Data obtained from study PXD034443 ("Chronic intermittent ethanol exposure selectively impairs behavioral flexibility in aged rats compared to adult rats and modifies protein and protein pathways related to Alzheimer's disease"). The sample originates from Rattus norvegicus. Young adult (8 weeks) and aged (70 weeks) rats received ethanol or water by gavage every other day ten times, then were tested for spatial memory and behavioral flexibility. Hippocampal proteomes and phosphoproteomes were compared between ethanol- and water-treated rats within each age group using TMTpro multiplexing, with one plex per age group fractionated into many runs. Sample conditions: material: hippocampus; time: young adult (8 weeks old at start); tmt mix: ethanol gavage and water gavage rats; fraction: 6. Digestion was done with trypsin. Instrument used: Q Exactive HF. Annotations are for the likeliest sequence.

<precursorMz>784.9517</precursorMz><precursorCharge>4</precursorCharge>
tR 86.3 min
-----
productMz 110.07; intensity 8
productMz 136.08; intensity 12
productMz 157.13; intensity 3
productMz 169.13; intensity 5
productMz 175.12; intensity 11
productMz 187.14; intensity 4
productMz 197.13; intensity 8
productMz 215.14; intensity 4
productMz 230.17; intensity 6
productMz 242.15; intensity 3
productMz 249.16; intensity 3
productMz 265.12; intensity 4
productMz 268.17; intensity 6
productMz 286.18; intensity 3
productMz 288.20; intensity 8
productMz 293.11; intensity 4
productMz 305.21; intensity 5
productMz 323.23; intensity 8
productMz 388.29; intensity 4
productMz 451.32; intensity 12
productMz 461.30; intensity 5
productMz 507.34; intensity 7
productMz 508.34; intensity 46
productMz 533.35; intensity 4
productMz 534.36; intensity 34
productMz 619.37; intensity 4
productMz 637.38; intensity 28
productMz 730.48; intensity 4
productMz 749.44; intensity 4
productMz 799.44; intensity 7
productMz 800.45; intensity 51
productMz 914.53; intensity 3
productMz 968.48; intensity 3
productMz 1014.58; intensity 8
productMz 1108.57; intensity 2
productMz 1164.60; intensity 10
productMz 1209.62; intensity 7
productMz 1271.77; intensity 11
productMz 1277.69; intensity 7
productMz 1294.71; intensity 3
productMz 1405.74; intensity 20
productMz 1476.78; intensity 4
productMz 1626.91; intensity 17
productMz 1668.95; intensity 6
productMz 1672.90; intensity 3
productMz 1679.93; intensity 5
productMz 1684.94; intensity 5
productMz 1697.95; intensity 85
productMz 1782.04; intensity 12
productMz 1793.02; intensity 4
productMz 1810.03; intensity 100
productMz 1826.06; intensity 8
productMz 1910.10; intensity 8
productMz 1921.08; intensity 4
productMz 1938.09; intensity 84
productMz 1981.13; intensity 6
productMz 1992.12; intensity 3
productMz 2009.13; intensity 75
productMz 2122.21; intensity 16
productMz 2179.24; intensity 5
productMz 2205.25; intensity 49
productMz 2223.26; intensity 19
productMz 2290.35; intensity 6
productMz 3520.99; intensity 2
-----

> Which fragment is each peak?
451.32: y1, 508.34: y2, 637.38: y3, 800.45: y4, 1014.58: y6, 534.36: b2, 730.48: b4, 1271.77: b9, 749.44: b11++, 1626.91: b12, 1697.95: b13, 619.37: y3-H2O, 1679.93: b13-H2O, 1793.02: b14-H2O, 1921.08: b15-H2O, 1992.12: b16-H2O, 268.17: int ALT-H2O, 286.18: int ALT, 136.08: imm Y, 305.21: whole tag

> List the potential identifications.
TK[TMTpro]PVTGNLRPEEALQALTIYEGK[TMTpro]
P(correct): 99%
Alternative assignments: none close

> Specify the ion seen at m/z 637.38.
The identity of the m/z 637.38 peak is y3: the last 3 residues (EGK), charge 1+.

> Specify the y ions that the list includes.
y1, y2, y3, y4 and y6.

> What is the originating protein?
Cytoplasmic dynein 1 heavy chain 1 (Dync1h1, P38650), residues 1262 to 1284 (other genes whose proteins hold it: 1).

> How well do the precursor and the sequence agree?
The calculated m/z comes out at 784.9520, for an error of -0.4 ppm.